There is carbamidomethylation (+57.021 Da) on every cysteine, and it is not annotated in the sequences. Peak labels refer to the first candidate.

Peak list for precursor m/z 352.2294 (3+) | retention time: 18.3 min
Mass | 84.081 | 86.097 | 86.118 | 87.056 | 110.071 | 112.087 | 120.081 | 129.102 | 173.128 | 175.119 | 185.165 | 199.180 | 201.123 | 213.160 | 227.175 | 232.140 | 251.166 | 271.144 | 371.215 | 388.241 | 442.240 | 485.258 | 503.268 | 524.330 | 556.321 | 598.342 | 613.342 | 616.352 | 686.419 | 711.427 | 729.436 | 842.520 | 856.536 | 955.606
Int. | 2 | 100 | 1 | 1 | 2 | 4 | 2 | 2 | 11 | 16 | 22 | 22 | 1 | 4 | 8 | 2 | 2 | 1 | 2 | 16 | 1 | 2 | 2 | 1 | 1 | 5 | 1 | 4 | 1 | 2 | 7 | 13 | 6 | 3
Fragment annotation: y1 +R = 175.119 | y6 = 729.436 | y7 +L = 842.520 | b2 +LV = 213.160 | y5-NH3 = 613.342 | y6-H2O = 711.427 | a2 = 185.165 | Imm-L/I = 86.097 | Imm-R-NH3 = 112.087
Rank 1: LVLVDALRR, high, 90%
Molecular formula: C47H87N15O12 | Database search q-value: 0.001 | Source protein: Uncharacterized protein (PF3D7_1475800, A0A650D6K1) | Location: 63-71

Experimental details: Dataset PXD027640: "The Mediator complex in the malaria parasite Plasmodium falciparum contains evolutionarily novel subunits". Sample organism: Plasmodium falciparum 3D7. Protease for the digest: trypsin. Measured on Q Exactive.